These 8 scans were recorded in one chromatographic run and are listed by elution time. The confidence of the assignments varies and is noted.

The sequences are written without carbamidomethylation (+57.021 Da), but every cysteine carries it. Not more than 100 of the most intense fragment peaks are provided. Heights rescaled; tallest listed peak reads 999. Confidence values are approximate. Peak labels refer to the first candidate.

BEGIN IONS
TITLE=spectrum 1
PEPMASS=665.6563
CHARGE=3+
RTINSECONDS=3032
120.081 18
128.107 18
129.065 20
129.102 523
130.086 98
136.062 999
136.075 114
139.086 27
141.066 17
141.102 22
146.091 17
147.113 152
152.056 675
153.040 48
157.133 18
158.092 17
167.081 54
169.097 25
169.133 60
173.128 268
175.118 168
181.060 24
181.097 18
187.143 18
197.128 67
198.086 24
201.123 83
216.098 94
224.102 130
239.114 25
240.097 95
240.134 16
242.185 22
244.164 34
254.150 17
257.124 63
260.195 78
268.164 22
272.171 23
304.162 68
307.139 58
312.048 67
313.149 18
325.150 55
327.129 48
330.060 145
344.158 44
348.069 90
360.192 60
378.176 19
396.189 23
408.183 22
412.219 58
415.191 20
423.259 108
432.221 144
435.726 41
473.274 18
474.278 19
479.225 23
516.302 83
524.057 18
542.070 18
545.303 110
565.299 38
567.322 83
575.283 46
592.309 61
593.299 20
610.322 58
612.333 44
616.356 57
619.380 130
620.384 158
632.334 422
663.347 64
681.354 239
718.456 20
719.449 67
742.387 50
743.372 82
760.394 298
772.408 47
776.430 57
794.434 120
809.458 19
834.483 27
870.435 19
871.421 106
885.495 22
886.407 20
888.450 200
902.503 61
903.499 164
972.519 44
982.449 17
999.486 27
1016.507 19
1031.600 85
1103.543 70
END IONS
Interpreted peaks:
- 175.118: y1 +R
- 304.162: y2 +E
- 432.221: y3 +Q
- 545.303: y4 +L
- 632.334: y5 +S
- 760.394: y6 +Q
- 888.450: y7 +Q
- 1016.507: y8 +Q
- 1103.543: y9 +S
- 158.092: y1-NH3
- 415.191: y3-NH3
- 742.387: y6-H2O
- 743.372: y6-NH3
- 870.435: y7-H2O
- 871.421: y7-NH3
- 435.726: y7-H2O²⁺
- 999.486: y8-NH3
- 167.081: b2-H3PO4
- 224.102: b3-H3PO4
- 325.150: b4-H3PO4
- 396.189: b5-H3PO4
- 610.322: b7-H3PO4
- 681.354: b8-H3PO4
- 794.434: b9-H3PO4
- 344.158: int SQQ
Ranked matches:
* S[+79.9663]PGTATLALSQQQSLQER	0.98

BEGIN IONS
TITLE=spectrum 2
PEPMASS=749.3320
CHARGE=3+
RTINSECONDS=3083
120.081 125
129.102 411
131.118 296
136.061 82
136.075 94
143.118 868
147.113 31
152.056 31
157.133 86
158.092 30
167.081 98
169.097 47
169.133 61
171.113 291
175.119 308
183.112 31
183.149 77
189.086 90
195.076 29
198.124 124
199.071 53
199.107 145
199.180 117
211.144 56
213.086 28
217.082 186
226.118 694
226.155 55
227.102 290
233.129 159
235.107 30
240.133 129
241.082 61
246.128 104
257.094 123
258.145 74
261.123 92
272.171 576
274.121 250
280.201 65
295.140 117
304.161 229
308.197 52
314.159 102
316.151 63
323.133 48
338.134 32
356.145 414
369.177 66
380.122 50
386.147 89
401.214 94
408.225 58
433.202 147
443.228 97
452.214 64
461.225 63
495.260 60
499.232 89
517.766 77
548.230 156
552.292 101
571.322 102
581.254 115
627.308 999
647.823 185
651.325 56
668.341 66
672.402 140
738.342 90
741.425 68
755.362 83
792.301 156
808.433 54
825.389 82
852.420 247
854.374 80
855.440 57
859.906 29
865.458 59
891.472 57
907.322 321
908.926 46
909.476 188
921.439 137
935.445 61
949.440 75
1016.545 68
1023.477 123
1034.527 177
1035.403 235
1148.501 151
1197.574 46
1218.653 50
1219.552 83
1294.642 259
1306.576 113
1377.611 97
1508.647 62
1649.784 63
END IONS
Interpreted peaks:
- 175.119: y1 +R
- 272.171: y2 +P
- 401.214: y3 +E
- 627.308: y5 +PE
- 314.159: y5²⁺
- 755.362: y6 +Q
- 852.420: y7 +P
- 274.121: b2 +LC
- 499.232: b4 +PQ
- 854.374: b7 +PEE
- 158.092: y1-NH3
- 738.342: y6-NH3
- 921.439: y8-H3PO4
- 461.225: y8-H3PO4²⁺
- 1034.527: y9-H3PO4
- 517.766: y9-H3PO4²⁺
- 1294.642: y11-H3PO4
- 647.823: y11-H3PO4²⁺
- 1649.784: y14-H3PO4
- 825.389: y14-H3PO4²⁺
- 246.128: a2
- 338.134: int PEE-H2O
- 356.145: int PEE
- 386.147: int CPQ
- 452.214: int PQPE
- 581.254: int PQPEE
- 136.075: Imm-Y
Ranked matches:
* LCPQPEEPYLS[+79.9663]PQPEEPR	0.99

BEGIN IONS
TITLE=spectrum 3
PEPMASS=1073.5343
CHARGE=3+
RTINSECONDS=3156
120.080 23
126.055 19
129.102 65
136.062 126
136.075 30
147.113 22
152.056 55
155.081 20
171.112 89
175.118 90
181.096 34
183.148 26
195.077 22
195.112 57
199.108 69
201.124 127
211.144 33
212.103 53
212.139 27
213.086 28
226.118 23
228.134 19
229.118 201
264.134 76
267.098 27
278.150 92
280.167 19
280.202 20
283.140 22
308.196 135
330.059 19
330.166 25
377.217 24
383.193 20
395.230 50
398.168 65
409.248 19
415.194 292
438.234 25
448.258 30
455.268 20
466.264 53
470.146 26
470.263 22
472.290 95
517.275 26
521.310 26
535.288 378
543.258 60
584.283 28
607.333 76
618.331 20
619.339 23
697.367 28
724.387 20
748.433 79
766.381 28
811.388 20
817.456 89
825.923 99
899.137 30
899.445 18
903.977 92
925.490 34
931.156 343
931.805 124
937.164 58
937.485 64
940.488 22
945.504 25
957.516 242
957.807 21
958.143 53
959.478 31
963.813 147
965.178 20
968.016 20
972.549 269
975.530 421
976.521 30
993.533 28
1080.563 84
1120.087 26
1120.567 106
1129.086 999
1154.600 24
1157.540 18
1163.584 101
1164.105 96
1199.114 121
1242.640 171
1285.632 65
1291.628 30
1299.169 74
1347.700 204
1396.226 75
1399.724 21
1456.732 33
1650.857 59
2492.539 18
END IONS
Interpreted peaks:
- 175.118: y1 +R
- 472.290: y4 +PSL
- 972.549: y9
- 1399.724: y14
- 1456.732: y15 +G
- 1650.857: y17 +PP
- 825.923: y17²⁺
- 903.977: y18²⁺ +R
- 968.016: y19²⁺ +Q
- 1080.563: y21²⁺ +PQ
- 1129.086: y22²⁺ +P
- 1291.628: y25²⁺ +SAS[+79.9663]
- 963.813: y28³⁺ +PPL
- 229.118: b2 +VE
- 330.166: b3 +T
- 724.387: b7
- 455.268: y4-NH3
- 228.134: y4-NH3²⁺
- 535.288: y10-H2O²⁺
- 1285.632: y13-NH3
- 959.478: y19-NH3²⁺
- 1120.087: y22-H2O²⁺
- 1120.567: y22-NH3²⁺
- 1163.584: y23-H3PO4²⁺
- 1199.114: y24-H3PO4²⁺
- 1242.640: y25-H3PO4²⁺
- 1299.169: y26-H3PO4²⁺
- 1347.700: y27-H3PO4²⁺
- 1396.226: y28-H3PO4²⁺
- 619.339: b6-H2O
- 201.124: a2
- 155.081: int PG
- 171.112: int TP-CO
- 181.096: int TP-H2O
- 183.148: int PL-CO
- 195.112: int PP
- 199.108: int TP
- 211.144: int PL
- 212.103: int GPG
- 226.118: int PQ
- 308.196: int PPL
- 395.230: int PPLS
- 409.248: int TPPL
- 466.264: int PPLSA
- 607.333: int PPQQR
Ranked matches:
* VETPPLSAS[+79.9663]PPQQRPPGPGTGDSAQTLPSLR	0.99

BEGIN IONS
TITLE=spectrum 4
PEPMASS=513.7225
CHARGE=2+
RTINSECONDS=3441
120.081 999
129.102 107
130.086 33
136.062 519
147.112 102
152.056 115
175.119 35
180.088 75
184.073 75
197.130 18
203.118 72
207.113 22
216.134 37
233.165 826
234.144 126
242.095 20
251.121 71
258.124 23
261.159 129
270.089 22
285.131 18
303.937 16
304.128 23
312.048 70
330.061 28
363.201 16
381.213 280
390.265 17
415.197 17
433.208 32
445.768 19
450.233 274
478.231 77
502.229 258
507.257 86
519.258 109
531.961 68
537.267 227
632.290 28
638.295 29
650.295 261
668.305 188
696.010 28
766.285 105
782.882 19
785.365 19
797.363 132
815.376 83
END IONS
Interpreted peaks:
- 147.112: y1 +K
- 234.144: y2 +S
- 381.213: y3 +F
- 766.285: y6 +MSS[+79.9663]
- 261.159: b2 +LF
- 129.102: y1-H2O
- 130.086: y1-NH3
- 216.134: y2-H2O
- 363.201: y3-H2O
- 450.233: y4-H3PO4
- 537.267: y5-H3PO4
- 668.305: y6-H3PO4
- 815.376: y7-H3PO4
- 233.165: a2
- 120.081: Imm-F
Ranked matches:
* LFMSS[+79.9663]FSK	0.85
* LFMS[+79.9663]SFSK	0.10

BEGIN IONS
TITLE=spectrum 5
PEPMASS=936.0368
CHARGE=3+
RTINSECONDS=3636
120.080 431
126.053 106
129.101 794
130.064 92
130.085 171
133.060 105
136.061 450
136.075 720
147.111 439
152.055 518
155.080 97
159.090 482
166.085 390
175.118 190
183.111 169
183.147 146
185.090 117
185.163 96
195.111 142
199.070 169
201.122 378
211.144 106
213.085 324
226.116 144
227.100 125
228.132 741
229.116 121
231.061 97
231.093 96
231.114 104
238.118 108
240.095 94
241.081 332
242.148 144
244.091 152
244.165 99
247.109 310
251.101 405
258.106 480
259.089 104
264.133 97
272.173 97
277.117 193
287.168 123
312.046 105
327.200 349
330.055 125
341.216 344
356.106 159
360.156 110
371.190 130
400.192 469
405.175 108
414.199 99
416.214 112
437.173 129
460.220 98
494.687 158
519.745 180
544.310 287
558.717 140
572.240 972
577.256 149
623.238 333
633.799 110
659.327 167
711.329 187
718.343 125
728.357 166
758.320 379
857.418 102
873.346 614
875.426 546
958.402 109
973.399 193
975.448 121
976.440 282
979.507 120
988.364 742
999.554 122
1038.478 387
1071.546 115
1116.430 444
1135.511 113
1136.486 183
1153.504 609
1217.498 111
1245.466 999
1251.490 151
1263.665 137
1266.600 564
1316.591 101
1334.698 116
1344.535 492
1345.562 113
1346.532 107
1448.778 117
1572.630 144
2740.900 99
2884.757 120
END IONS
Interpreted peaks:
- 147.111: y1 +K
- 400.192: b4
- 229.116: b5²⁺ +G
- 572.240: b6 +D
- 758.320: b7 +W
- 873.346: b8 +D
- 437.173: b8²⁺
- 988.364: b9 +D
- 494.687: b9²⁺
- 1116.430: b10 +Q
- 558.717: b10²⁺
- 1245.466: b11 +E
- 623.238: b11²⁺
- 1344.535: b12 +V
- 1572.630: b14 +LD
- 129.101: y1-H2O
- 130.085: y1-NH3
- 201.122: y2-NH3
- 287.168: y3-H3PO4
- 416.214: y4-H3PO4
- 544.310: y5-H3PO4
- 659.327: y6-H3PO4
- 973.399: y8-H3PO4
- 1251.490: y10-H3PO4
- 231.061: int DD
- 240.095: int QE-H2O
- 244.091: int DQ
- 258.106: int QE
- 120.080: Imm-F
- 136.075: Imm-Y
- 159.090: Imm-W
Ranked matches:
* GRADGDWDDQEVLDYFS[+79.9663]DKES[+79.9663]AK	0.95

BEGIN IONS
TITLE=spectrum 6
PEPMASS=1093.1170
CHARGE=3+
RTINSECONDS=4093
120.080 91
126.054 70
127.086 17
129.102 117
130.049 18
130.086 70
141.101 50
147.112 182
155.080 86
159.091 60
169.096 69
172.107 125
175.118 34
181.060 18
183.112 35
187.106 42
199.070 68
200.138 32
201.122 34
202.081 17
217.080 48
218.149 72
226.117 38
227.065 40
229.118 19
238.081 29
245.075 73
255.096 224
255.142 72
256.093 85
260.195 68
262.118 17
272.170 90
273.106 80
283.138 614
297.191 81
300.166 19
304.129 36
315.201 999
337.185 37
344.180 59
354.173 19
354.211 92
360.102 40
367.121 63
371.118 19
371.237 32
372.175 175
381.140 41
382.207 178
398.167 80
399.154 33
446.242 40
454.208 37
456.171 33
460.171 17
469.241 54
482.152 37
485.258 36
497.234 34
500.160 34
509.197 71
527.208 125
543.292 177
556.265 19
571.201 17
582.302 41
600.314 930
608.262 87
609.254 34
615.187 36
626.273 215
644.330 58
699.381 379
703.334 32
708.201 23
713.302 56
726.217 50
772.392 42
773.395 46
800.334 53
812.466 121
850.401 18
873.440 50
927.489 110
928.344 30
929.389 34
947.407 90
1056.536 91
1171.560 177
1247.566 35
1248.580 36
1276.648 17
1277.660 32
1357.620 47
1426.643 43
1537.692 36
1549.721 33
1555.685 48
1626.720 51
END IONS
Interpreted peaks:
- 147.112: y1 +K
- 218.149: y2 +A
- 315.201: y3 +P
- 446.242: y4 +M
- 543.292: y5 +P
- 600.314: y6 +G
- 699.381: y7 +V
- 812.466: y8 +I
- 927.489: y9 +D
- 1056.536: y10 +E
- 1171.560: y11 +D
- 1357.620: y13 +GE
- 245.075: b2 +ED
- 399.154: b4 +PG
- 527.208: b5 +Q
- 626.273: b6 +V
- 713.302: b7 +S
- 800.334: b8 +S
- 947.407: b9 +F
- 129.102: y1-H2O
- 130.086: y1-NH3
- 200.138: y2-H2O
- 201.122: y2-NH3
- 297.191: y3-H2O
- 1426.643: y14-H3PO4
- 1555.685: y15-H3PO4
- 1626.720: y16-H3PO4
- 227.065: b2-H2O
- 381.140: b4-H2O
- 509.197: b5-H2O
- 608.262: b6-H2O
- 609.254: b6-NH3
- 929.389: b9-H2O
- 217.080: a2
- 127.086: int PG-CO
- 141.101: int PA-CO
- 155.080: int PG
- 169.096: int PA
- 187.106: int VS
- 202.081: int NS
- 229.118: int DI
- 262.118: int FN
- 283.138: int PGQ
- 360.102: int DED
- 382.207: int PGQV
- 398.167: int DPGQ
- 469.241: int PGQVS
- 556.265: int PGQVSS
- 120.080: Imm-F
Ranked matches:
* EDPGQVSSFFNSEEAES[+79.9663]GEDEDIVGPMPAK	0.95
* EDPGQVSSFFNS[+79.9663]EEAESGEDEDIVGPMPAK	0.05

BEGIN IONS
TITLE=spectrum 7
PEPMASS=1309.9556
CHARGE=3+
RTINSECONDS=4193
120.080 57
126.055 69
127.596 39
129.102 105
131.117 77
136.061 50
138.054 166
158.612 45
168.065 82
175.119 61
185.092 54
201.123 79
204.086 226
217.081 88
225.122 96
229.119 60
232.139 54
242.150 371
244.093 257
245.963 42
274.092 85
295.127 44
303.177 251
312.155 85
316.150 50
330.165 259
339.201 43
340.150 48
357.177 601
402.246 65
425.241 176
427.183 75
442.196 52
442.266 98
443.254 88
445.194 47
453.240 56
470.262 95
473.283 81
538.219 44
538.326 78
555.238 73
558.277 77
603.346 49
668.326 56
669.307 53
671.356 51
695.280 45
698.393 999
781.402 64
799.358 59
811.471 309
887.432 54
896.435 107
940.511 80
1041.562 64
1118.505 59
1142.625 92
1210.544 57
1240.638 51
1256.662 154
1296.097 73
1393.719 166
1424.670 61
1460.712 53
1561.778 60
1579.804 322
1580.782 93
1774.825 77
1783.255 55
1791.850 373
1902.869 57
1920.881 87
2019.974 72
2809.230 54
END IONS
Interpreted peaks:
- 175.119: y1 +R
- 232.139: y2 +G
- 303.177: y3 +A
- 402.246: y4 +V
- 473.283: y5 +A
- 698.393: y7 +PQ
- 811.471: y8 +L
- 940.511: y9 +E
- 1041.562: y10 +T
- 1142.625: y11 +T
- 1256.662: y12 +N
- 1393.719: y13 +H
- 1579.804: y15 +GE
- 1791.850: y17 +PD
- 896.435: y17²⁺
- 1920.881: y18 +E
- 2019.974: y19 +V
- 242.150: b2 +LQ
- 357.177: b3 +D
- 470.262: b4 +I
- 1561.778: y15-H2O
- 1774.825: y17-NH3
- 887.432: y17-H2O²⁺
- 1902.869: y18-H2O
- 1210.544: y23-H3PO4²⁺
- 225.122: b2-NH3
- 340.150: b3-NH3
- 453.240: b4-NH3
- 668.326: b6-H2O
- 669.307: b6-NH3
- 781.402: b7-H2O
- 442.266: a4
- 201.123: int IS
- 217.081: int SE
- 229.119: int DI
- 244.093: int QD
- 312.155: int ISE-H2O
- 316.150: int DIS
- 330.165: int ISE
- 339.201: int LPQ
- 445.194: int DISE
Ranked matches:
* LQDISELLATGVGLS[+79.9663]DSEVEPDGEHNTTELPQAVAGR	0.55
* LQDISELLATGVGLSDS[+79.9663]EVEPDGEHNTTELPQAVAGR	0.35
* LQDISELLAT[+79.9663]GVGLSDSEVEPDGEHNTTELPQAVAGR	0.05

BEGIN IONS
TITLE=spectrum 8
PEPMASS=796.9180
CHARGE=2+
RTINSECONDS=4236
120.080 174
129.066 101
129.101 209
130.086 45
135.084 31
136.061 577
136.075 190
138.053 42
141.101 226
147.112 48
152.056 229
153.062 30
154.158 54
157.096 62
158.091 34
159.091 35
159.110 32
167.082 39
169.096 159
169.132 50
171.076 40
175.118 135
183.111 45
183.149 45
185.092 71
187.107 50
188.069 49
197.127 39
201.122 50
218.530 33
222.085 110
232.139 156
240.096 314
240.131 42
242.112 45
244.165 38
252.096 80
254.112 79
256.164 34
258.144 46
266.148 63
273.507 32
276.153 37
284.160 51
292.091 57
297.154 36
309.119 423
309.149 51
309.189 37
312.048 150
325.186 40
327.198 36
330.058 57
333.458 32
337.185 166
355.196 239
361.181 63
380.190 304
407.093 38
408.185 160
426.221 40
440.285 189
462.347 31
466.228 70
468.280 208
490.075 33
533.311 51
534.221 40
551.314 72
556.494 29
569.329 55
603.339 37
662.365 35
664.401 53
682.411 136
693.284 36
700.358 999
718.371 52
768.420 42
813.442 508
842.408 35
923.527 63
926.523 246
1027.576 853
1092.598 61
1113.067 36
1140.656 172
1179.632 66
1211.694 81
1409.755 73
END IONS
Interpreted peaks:
- 175.118: y1 +R
- 232.139: y2 +G
- 361.181: y3 +E
- 700.358: y6 +PLE
- 813.442: y7 +L
- 926.523: y8 +L
- 1027.576: y9 +T
- 1140.656: y10 +I
- 1211.694: y11 +A
- 201.122: b2 +LS
- 158.091: y1-NH3
- 183.111: b2-H2O
- 284.160: b3-H3PO4
- 355.196: b4-H3PO4
- 468.280: b5-H3PO4
- 569.329: b6-H3PO4
- 682.411: b7-H3PO4
Ranked matches:
* LST[+79.9663]AITLLPLEEGR	0.75
* LS[+79.9663]TAITLLPLEEGR	0.20

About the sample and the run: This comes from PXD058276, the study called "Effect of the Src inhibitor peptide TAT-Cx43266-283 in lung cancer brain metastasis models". In terms of species, the sample is from Mus musculus. Protease for the digest: trypsin. Instrument used: Q Exactive.